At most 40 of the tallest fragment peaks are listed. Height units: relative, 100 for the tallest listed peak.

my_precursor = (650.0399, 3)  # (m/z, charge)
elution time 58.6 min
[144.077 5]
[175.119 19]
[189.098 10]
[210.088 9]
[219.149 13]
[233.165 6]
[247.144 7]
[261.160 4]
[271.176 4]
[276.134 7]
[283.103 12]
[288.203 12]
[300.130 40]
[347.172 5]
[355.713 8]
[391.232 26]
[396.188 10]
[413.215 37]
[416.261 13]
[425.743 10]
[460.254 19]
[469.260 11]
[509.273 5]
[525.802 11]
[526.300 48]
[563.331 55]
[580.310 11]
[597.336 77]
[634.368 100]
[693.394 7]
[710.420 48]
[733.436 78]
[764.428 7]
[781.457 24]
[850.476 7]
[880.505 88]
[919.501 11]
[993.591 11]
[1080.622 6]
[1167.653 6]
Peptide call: (+57.02)-NQLLAIASSLFVAFQLR
Conf.: 55%
Precursor neutral mass: 1947.098 Da
Fragment annotation: 175.119 [y1], 288.203 [y2], 416.261 [y3], 563.331 [y4], 634.368 [y5], 733.436 [y6], 880.505 [y7], 993.591 [y8], 1080.622 [y9], 1167.653 [y10], 300.130 [b2], 413.215 [b3], 526.300 [b4], 597.336 [b5], 710.420 [b6], 781.457 [b7], 271.176 [y2-NH3], 283.103 [b2-NH3], 396.188 [b3-NH3], 509.273 [b4-NH3], 580.310 [b5-NH3], 693.394 [b6-NH3], 764.428 [b7-NH3], 850.476 [b8-H2O], 144.077 [a1], 219.149 [int(FV-CO)], 233.165 [int(LF-CO)], 247.144 [int(FV)], 261.160 [int(LF)], 276.134 [int(FQ)], 347.172 [int(AFQ)], 460.254 [int(AFQL)]

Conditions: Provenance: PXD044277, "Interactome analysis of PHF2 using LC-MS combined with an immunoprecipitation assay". This sample is of Homo sapiens origin. Sample details: strain: HepG2; material: cells; genotype: overexpression of Flag/SBP-tagged PHF2; extract: streptavidin affinity pull-down; treatment: bait: Flag/SBP-PHF2. Proteins were subjected to digestion with trypsin. Fragmentation was carried out by HCD, with Q Exactive as the instrument.